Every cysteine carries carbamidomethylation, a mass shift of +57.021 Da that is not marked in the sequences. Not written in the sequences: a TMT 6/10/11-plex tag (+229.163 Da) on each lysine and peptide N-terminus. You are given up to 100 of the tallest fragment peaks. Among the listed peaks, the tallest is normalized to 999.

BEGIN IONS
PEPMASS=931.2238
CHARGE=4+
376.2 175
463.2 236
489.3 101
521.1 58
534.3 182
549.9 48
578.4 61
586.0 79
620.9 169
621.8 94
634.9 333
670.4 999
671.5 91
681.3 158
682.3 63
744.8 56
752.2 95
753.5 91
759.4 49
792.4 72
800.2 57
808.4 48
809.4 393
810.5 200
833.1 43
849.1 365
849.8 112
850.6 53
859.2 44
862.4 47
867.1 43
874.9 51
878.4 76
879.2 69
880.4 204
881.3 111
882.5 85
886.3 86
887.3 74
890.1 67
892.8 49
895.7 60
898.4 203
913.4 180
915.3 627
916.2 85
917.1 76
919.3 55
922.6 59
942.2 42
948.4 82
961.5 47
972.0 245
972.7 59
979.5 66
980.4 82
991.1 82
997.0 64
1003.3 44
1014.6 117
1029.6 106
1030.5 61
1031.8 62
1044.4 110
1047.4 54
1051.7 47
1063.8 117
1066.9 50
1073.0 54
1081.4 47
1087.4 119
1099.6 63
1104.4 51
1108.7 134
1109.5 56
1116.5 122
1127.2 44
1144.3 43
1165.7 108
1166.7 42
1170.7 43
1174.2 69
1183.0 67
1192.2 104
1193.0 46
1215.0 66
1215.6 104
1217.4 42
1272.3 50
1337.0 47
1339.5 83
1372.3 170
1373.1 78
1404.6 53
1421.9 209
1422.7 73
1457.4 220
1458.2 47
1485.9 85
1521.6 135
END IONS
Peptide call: RVS[Phospho]M[Oxidation]ELGGLAPFIVFDSANVDQAVAGAM[Oxidation]ASK (prob. 99%)
Precursor error: -0.0 ppm; Intensity explained: 54%; Species: Homo sapiens; Neutral mass: 3720.866 Da; Order not fixed by the main ion series: R1-L9, P11-I13, D21-A23
Fragment matches: y_1 (376.2) | y_2 (463.2) | y_3 (534.3) | b_9^2 (634.9) | b_10^2 (670.4) | y_4 (681.3) | y_4 13C (682.3) | y_5 (752.2) | y_6 (809.4) | y_6 13C (810.5) | y_15^2 (833.1) | b_13^2 (849.1) | y_7-18 (862.4) | y_7 (880.4) | y_7 13C (881.3) | b_14^2 (898.4) | y_8-18 (961.5) | b_15^2 (972.0) | y_8 (979.5) | b_16-98^2 (980.4) | b_16^2 (1029.6) | b_17^2 (1073.0) | b_7-17 (1081.4) | b_18^2 (1108.7) | b_19-98^2 (1116.5) | b_19^2 (1165.7) | y_21^2 (1192.2) | b_20^2 (1215.6) | b_10 (1339.5) | b_23^2 (1372.3) | b_24^2 (1421.9) | b_25^2 (1457.4) | b_26^2 (1485.9) | b_27^2 (1521.6)

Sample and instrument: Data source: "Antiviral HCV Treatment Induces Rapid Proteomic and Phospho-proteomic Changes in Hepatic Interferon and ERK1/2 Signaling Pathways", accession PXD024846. The sample originates from Homo sapiens. Experimental condition: material: liver biopsy; clinical group: chronic hepatitis C virus infection; treatment: before and after direct-acting antiviral therapy mixed in TMT plex. MS/MS acquired on Orbitrap Fusion. Low-resolution MS/MS; allow 0.5 m/z on fragment masses.